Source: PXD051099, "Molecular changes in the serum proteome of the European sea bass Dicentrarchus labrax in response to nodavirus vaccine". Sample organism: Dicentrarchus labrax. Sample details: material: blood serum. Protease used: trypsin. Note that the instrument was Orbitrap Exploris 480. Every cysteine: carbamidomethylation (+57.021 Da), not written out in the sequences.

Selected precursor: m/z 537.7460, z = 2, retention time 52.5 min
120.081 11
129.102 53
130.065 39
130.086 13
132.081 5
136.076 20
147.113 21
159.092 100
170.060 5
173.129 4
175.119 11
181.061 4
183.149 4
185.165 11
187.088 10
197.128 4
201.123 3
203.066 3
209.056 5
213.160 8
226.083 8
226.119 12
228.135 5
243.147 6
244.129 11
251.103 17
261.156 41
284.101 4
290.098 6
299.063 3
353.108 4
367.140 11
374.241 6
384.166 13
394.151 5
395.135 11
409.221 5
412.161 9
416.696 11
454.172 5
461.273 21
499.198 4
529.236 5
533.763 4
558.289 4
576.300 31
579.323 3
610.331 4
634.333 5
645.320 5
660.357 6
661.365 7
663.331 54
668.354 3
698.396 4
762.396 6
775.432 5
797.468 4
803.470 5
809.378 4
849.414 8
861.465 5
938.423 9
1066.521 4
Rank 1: [Gln->pyro-Glu]-QNWSDSINK, 0.99
Elemental formula: C46H67N13O17; Calculated monoisotopic mass: 1073.4778 Da; Precursor mass error: -0.3 ppm; Intensity explained: 63%; Taxon: Dicentrarchus labrax; Residues the ladder does not order: Q1-N2
Identified fragments: [(159.092, "immonium W"), (663.331, "y6"), (129.102, "y1-H2O"), (261.156, "y2"), (576.300, "y5"), (461.273, "y4"), (147.113, "y1"), (384.166, "a3"), (130.086, "y1-NH3"), (395.135, "b3-NH3"), (244.129, "y2-NH3"), (416.696, "y7-NH3(2+)"), (412.161, "b3"), (849.414, "y7"), (226.083, "b2"), (374.241, "y3"), (290.098, "SDS internal"), (243.147, "y2-H2O"), (645.320, "y6-H2O"), (529.236, "p-NH3(2+)"), (209.056, "b2-NH3"), (394.151, "b3-H2O"), (228.135, "IN internal"), (173.129, "SI-CO internal"), (558.289, "y5-H2O"), (499.198, "b4"), (201.123, "SI internal"), (203.066, "SD internal")]